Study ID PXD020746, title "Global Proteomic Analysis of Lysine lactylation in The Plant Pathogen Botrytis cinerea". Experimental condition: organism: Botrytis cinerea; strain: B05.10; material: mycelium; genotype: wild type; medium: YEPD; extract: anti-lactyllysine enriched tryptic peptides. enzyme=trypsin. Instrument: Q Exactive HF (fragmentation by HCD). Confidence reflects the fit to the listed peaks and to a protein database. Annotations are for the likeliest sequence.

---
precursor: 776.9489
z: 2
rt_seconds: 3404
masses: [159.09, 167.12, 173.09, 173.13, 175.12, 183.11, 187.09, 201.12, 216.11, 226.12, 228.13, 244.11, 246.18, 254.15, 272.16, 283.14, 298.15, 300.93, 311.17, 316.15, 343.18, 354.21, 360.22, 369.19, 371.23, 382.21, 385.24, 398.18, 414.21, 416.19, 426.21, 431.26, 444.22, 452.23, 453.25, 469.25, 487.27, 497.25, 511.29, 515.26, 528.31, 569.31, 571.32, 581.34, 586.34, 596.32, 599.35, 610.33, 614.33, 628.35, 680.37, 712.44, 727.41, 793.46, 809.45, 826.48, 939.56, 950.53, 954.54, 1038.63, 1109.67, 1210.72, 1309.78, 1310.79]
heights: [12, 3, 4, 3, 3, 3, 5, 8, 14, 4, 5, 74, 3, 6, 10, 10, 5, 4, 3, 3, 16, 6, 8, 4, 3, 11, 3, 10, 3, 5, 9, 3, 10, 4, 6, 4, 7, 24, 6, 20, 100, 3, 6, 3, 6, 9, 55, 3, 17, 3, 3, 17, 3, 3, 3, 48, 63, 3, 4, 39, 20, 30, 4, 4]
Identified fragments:
y2+ +VK: 246.18
y3+ +N: 360.22
y4+ +A: 431.26
y5+ +P: 528.31
y6+ +A: 599.35
y7+ +I: 712.44
y8+ +N: 826.48
y9+ +I: 939.56
y10+ +V: 1038.63
y11+ +A: 1109.67
y12+ +T: 1210.72
y13+ +V: 1309.78
b2+ +GW: 244.11
b3+ +V: 343.18
b4+ +T: 444.22
b5+ +A: 515.26
b6+ +V: 614.33
b7+ +I: 727.41
b9+ +NI: 954.54
y5-NH3+: 511.29
y8-NH3+: 809.45
b4-H2O+: 426.21
b5-H2O+: 497.25
b6-H2O+: 596.32
a2+: 216.11
a5+: 487.27
a6+: 586.34
internal TA: 173.09
internal VT-CO: 173.13
internal VT-H2O: 183.11
internal VT: 201.12
internal IN: 228.13
internal VTA-H2O: 254.15
internal VTA: 272.16
internal PAN: 283.14
internal VTAV: 371.23
internal PANV: 382.21
internal TAVI: 385.24
imm W: 159.09
y13+ iso1: 1310.79
Assignment: GWVTAVINIAPANVK
Posterior probability: 99%
Formula: C72H117N19O19
Precursor mass error: +3.8 ppm
Share of listed intensity explained: 87%
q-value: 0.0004
Residues whose order the peaks leave open: G1-W2, V14-K15